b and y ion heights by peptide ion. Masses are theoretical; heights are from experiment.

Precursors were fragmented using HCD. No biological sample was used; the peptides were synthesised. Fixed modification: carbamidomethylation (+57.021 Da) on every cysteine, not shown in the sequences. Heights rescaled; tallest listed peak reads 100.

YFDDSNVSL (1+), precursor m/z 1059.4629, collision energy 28
{311.14, 25} b2; {318.20, 5} y3; {426.17, 24} b3; {432.25, 5} y4; {541.19, 44} b4; {628.22, 30} b5; {742.27, 57} b6; {841.34, 100} b7; {928.37, 12} b8

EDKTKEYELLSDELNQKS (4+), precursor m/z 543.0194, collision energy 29
{106.05, 21} y1; {234.14, 24} y2; {238.63, 7} y4++; {245.08, 15} b2; {295.17, 14} y5++; {362.20, 15} y3; {373.17, 3} b3; {417.20, 3} y7++; {460.72, 2} y8++; {474.22, 2} b4
{476.25, 100} y4; {512.24, 6} b8++; {568.78, 22} b9++; {589.33, 32} y5; {602.31, 12} b5; {603.29, 5} b15+++; {625.32, 16} b10++; {642.33, 4} y16+++; {668.84, 9} b11++; {718.37, 12} y6
{726.35, 42} b12++; {731.36, 2} b6; {790.87, 30} b13++; {833.40, 5} y7; {847.41, 2} b14++; {894.42, 2} b7; {920.43, 2} y8; {1023.46, 4} b8; {1136.55, 5} b9; {1249.63, 2} b10
{1336.66, 1} b11

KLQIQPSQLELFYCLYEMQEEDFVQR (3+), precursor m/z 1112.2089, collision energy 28
{175.12, 55} y1; {242.19, 5} b2; {303.18, 100} y2; {370.24, 10} b3; {398.24, 5} b7++; {402.25, 80} y3; {483.33, 30} b4; {518.81, 10} b9++; {549.31, 95} y4; {583.33, 25} b10++
{611.39, 80} b5; {639.87, 30} b11++; {664.34, 55} y5; {713.41, 20} b12++; {793.38, 75} y6; {794.94, 5} b13++; {922.43, 95} y7; {1036.61, 15} b9; {1050.49, 75} y8; {1165.66, 40} b10
{1181.53, 95} y9; {1278.74, 40} b11; {1310.57, 80} y10; {1425.81, 25} b12; {1473.63, 65} y11; {1586.72, 20} y12

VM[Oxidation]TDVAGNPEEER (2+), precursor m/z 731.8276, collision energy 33
{175.12, 13} y1; {247.11, 40} b2; {304.16, 12} y2; {348.16, 9} b3; {433.20, 7} y3; {463.19, 27} b4; {558.25, 1} y10++; {562.25, 7} y4; {633.29, 4} b6; {659.30, 47} y5
{773.34, 13} y6; {830.36, 75} y7; {901.40, 98} y8; {1000.47, 40} y9; {1115.50, 31} y10; {1216.54, 100} y11

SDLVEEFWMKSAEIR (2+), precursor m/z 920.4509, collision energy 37
{175.12, 28} y1; {203.07, 26} b2; {288.20, 45} y2; {316.15, 100} b3; {415.22, 19} b4; {417.25, 2} y3; {488.28, 8} y4; {510.77, 4} y8++; {544.26, 9} b5; {575.31, 42} y5
{584.30, 6} y9++; {673.30, 8} b6; {703.41, 43} y6; {713.35, 3} y11++; {762.88, 4} y12++; {820.37, 4} b7; {834.45, 68} y7; {1006.45, 2} b8; {1020.53, 81} y8; {1167.60, 50} y9
{1296.64, 35} y10; {1425.68, 45} y11

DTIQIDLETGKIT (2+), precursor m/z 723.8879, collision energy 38
{120.07, 23} y1; {217.08, 100} b2; {233.15, 23} y2; {330.17, 39} b3; {361.24, 28} y3; {418.27, 30} y4; {458.22, 41} b4; {519.31, 33} y5; {571.31, 15} b5; {648.36, 13} y6
{686.34, 7} b6; {761.44, 13} y7; {799.42, 3} b7; {876.47, 26} y8; {989.55, 18} y9; {1117.61, 8} y10

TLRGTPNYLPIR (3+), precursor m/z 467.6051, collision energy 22
{175.12, 2} y1; {193.13, 8} y3++; {249.67, 4} y4++; {313.68, 4} b6++; {331.21, 1} y5++; {370.71, 9} b7++; {385.26, 100} y3; {436.75, 7} y7++; {452.24, 34} b8++; {487.28, 2} y8++
{498.34, 18} y4; {508.78, 8} b9++; {529.31, 9} b5; {593.84, 1} y10++; {661.40, 10} y5; {740.40, 13} b7; {775.45, 2} y6; {903.47, 14} b8; {1016.55, 2} b9

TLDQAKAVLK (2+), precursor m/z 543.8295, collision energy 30
{147.11, 59} y1; {215.14, 46} b2; {260.20, 35} y2; {330.17, 15} b3; {359.27, 3} y3; {379.25, 11} y7++; {414.23, 3} b8++; {430.30, 13} y4; {436.76, 60} y8++; {458.22, 6} b4
{493.31, 29} y9++; {529.26, 7} b5; {558.40, 13} y5; {629.43, 23} y6; {657.36, 3} b6; {728.39, 10} b7; {757.49, 16} y7; {827.46, 25} b8; {872.52, 100} y8; {940.55, 14} b9